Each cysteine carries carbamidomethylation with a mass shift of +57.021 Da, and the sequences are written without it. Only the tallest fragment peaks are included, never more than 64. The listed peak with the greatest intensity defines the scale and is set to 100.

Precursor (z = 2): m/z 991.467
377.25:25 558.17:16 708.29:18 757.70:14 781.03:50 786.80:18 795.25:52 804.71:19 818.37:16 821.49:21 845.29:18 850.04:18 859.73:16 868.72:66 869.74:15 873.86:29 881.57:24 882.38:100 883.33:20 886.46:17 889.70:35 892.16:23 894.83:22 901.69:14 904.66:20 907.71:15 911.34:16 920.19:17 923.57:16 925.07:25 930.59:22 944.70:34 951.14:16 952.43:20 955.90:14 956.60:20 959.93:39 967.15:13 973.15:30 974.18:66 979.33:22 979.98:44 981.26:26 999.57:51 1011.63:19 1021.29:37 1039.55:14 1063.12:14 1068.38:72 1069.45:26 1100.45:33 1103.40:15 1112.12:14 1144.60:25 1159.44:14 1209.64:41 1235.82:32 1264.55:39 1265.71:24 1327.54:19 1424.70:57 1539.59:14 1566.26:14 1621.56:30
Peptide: VTEIDCPVSVSSAFEGER, almost certain
Chemical formula: C83H132N22O32S
Calculated monoisotopic mass: 1980.9099 Da
Intensity explained: 32%
Backbone bonds with an ion: 9 of 17
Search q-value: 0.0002
Peak identities:
377.25 25 ?
558.17 16 b5+
708.29 18 y6+
757.70 14 ?
781.03 50 ?
786.80 18 ?
795.25 52 y7+
804.71 19 ?
818.37 16 ?
821.49 21 ?
845.29 18 ?
850.04 18 ?
859.73 16 ?
868.72 66 ?
869.74 15 ?
873.86 29 ?
881.57 24 ?
882.38 100 y8+
883.33 20 y8+ isotope
886.46 17 ?
889.70 35 ?
892.16 23 ?
894.83 22 ?
901.69 14 ?
904.66 20 ?
907.71 15 ?
911.34 16 ?
920.19 17 ?
923.57 16 ?
925.07 25 ?
930.59 22 ?
944.70 34 ?
951.14 16 ?
952.43 20 ?
955.90 14 ?
956.60 20 ?
959.93 39 ?
967.15 13 ?
973.15 30 ?
974.18 66 ?
979.33 22 ?
979.98 44 ?
981.26 26 y9+
999.57 51 ?
1011.63 19 ?
1021.29 37 ?
1039.55 14 ?
1063.12 14 ?
1068.38 72 y10+
1069.45 26 y10+ isotope
1100.45 33 b10+
1103.40 15 ?
1112.12 14 ?
1144.60 25 ?
1159.44 14 a11+
1209.64 41 ?
1235.82 32 ?
1264.55 39 y12+
1265.71 24 y12+ isotope
1327.54 19 b13-H2O+
1424.70 57 y13+
1539.59 14 y14+
1566.26 14 ?
1621.56 30 b15+

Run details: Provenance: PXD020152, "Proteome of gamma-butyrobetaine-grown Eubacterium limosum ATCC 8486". The specimen is from Eubacterium limosum. Experimental condition: strain: ATCC 8486; genome: CP019962.1; material: cells; treatment: gamma-butyrobetaine as growth substrate; dose: 50 mM; medium: defined anaerobic low salt medium. Protease: trypsin. The instrument in this experiment was Orbitrap Fusion. Expect fragment mass errors of up to 0.5 m/z.